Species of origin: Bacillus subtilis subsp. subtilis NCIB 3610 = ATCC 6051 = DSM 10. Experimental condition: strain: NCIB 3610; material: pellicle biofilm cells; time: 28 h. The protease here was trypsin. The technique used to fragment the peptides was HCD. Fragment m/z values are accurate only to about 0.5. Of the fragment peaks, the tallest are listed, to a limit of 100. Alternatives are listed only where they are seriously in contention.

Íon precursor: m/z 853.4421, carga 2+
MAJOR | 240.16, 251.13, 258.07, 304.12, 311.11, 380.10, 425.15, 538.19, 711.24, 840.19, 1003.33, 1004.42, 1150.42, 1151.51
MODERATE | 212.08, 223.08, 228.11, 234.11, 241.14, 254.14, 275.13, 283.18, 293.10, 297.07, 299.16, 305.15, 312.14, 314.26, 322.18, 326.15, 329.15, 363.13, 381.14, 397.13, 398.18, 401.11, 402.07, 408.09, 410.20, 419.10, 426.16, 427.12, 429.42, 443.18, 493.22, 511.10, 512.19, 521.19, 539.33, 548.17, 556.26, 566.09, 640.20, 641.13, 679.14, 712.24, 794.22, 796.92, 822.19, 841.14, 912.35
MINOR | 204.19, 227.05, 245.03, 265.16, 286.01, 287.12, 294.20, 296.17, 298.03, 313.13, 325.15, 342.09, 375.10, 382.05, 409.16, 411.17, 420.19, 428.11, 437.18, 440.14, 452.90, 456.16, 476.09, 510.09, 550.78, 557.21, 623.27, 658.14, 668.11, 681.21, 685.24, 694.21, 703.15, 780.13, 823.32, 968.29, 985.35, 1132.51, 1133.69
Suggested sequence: IHADEIDPLGGAELAGK (99%)
Mods: none; Molecular formula: C74H120N20O26; Calculated mass: 1704.8683 Da; Mass error: +0.8 ppm; Cleavages seen: 6 of 16; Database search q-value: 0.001; Source protein: Imidazolonepropionase (hutI, P42084); Residues: 248-264; Measured neutral mass: 1704.870 Da
Ion assignments: [(204.19, "y2"), (223.08, "a2"), (251.13, "b2"), (258.07, "y3-NH3"), (275.13, "y3"), (304.12, "b3-H2O"), (322.18, "b3"), (419.10, "b4-H2O"), (420.19, "b4-H2O M+1"), (437.18, "b4"), (538.19, "a5"), (548.17, "b5-H2O"), (912.35, "y10")]